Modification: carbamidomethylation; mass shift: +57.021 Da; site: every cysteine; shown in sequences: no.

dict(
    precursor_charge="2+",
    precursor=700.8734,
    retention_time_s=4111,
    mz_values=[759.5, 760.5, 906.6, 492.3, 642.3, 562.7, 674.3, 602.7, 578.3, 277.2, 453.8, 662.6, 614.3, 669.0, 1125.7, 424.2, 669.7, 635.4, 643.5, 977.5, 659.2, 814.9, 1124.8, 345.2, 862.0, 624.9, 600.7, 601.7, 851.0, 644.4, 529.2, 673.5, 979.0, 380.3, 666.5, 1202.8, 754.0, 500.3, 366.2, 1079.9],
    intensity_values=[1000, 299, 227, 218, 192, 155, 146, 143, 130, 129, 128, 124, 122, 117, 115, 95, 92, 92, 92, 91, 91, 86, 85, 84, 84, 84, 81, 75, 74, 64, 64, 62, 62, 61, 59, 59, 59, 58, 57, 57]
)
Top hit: IYFAM[Oxidation]PAVFAVR
Confidence in the match: 0.99
Precursor error: +0.0 ppm | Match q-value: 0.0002 | Observed mass: 1399.732 Da
Matched peaks:
y3	345.2
y4	492.3
y6	662.6
y7	759.5
y7(2+)	380.3
y8	906.6
y8(2+)	453.8
y9	977.5
y10	1124.8
b2	277.2
b3	424.2
b5	642.3
a5	614.3
y7 M+1	760.5

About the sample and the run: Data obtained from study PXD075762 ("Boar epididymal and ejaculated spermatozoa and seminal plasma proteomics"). Source species: Sus scrofa domesticus. SDS protein extraction, SDS-PAGE (4-20%) cut into 20 bands, in-gel digestion, C18 zip-tip cleanup; nanoLC (PepMap C18 50 cm, 90 min gradient) on LTQ Orbitrap Velos, positive DDA top-20 CID. Proteins were proteolysed with trypsin. Acquisition details: instrument LTQ Orbitrap Velos, fragmentation CID. Fragments were measured at unit resolution, so match them within 0.5 m/z.